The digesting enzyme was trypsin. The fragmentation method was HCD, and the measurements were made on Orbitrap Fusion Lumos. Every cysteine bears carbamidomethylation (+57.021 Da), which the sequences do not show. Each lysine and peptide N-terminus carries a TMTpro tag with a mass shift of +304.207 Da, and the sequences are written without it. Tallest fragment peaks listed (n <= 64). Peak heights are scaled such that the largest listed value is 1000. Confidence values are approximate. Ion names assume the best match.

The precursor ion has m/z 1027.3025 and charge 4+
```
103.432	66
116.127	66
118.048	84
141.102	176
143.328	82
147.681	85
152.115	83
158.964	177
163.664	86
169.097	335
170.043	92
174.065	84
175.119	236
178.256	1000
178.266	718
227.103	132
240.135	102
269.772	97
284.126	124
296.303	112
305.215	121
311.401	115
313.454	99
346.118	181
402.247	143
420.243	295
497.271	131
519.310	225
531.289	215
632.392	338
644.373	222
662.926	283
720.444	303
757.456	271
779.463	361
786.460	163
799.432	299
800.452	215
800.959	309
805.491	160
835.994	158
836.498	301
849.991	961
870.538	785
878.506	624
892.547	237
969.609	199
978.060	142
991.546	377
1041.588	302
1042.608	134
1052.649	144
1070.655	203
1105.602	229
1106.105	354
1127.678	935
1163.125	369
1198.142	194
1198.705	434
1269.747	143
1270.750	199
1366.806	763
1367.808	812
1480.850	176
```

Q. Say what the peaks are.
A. PA-CO internal at 141.102, PA internal at 169.097, y1 at 175.119, PE internal at 227.103, PAA internal at 240.135, GPE internal at 284.126, tag ion at 305.215, NAC internal at 346.118, y3 at 402.247, b1 at 420.243, PAAGTV internal at 497.271, b2 at 519.310, y4 at 531.289, b3 at 632.392, y5 at 644.373, b6(2+) at 662.926, b7(2+) at 720.444, y6 at 757.456, b4 at 779.463, b8(2+) at 800.452, b8(2+) iso1 at 800.959, b9(2+) at 849.991, y7 at 870.538, b10(2+) at 878.506, b5 at 892.547, y8 at 969.609, b12(2+) at 991.546, y9-H2O at 1052.649, y9 at 1070.655, b14(2+) at 1105.602, b14(2+) iso1 at 1106.105, y10 at 1127.678, b16(2+) at 1198.142, y11 at 1198.705, y12 at 1269.747, y12 iso1 at 1270.750, y13 at 1366.806, y13 iso1 at 1367.808, y14 at 1480.850

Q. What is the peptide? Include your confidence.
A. DVLFLKDCVGPEVENACANPAAGTVILLENLR, 99%

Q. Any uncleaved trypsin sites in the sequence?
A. 1 in total, after K6.

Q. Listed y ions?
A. y1, y3, y4, y5, y6, y7, y8, y9, y10, y11, y12, y13 and y14.

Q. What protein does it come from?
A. Phosphoglycerate kinase 1 (Pgk1, P09411), residues 92 to 123.